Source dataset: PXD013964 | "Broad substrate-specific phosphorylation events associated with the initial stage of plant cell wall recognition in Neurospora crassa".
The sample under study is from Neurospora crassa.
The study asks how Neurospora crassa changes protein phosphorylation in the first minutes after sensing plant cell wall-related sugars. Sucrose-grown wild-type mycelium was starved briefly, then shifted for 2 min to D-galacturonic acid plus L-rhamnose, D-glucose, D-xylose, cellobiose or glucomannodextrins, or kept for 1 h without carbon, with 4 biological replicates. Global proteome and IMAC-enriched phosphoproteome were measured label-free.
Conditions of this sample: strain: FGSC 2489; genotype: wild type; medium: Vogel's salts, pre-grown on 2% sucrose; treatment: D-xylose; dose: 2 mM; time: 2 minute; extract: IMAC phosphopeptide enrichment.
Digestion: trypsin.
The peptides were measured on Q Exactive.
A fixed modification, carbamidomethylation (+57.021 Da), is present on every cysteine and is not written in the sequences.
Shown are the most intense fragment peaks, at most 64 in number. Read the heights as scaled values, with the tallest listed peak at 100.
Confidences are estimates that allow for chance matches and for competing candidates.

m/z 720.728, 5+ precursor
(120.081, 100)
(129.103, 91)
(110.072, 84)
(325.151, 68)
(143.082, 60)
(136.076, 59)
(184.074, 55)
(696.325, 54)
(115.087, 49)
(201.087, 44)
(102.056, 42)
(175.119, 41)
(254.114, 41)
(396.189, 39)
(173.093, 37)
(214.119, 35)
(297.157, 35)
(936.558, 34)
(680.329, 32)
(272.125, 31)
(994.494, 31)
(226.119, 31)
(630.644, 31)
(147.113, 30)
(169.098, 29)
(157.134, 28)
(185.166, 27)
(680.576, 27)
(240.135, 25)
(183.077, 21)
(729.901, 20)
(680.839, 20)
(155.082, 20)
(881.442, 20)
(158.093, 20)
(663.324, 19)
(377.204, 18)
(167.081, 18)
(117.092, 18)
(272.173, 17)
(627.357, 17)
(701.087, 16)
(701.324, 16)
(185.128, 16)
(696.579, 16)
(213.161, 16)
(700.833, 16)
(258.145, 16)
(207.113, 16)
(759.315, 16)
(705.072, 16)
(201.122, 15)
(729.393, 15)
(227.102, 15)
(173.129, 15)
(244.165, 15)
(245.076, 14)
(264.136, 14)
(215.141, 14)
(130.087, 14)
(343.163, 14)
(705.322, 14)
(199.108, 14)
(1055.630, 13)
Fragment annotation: 102.056 -> a1, 110.072 -> immonium H, 120.081 -> immonium F, 129.103 -> y1-H2O, 130.087 -> y1-NH3, 147.113 -> y1, 173.093 -> a2, 183.077 -> b2-H2O, 201.087 -> b2, 214.119 -> internal AAA, 254.114 -> b3-H2O, 258.145 -> y2-H2O, 272.125 -> b3, 325.151 -> b4-H2O, 343.163 -> b4, 377.204 -> y3, 396.189 -> b5-H2O, 881.442 -> y15-H3PO4(2+), 936.558 -> y8, 994.494 -> y17-H3PO4(2+)
Plausible peptides: {"EAAAAAAAEKGEEDEAPES[+79.9663]EDVHFEPVIHLTEK": "90%"}
Theoretical neutral mass: 3598.5988 Da
Cleavages seen: 6 of 32
Protein: Ran-specific GTPase-activating protein 1 (NCU00443, U9W553)
Position in protein: 67-99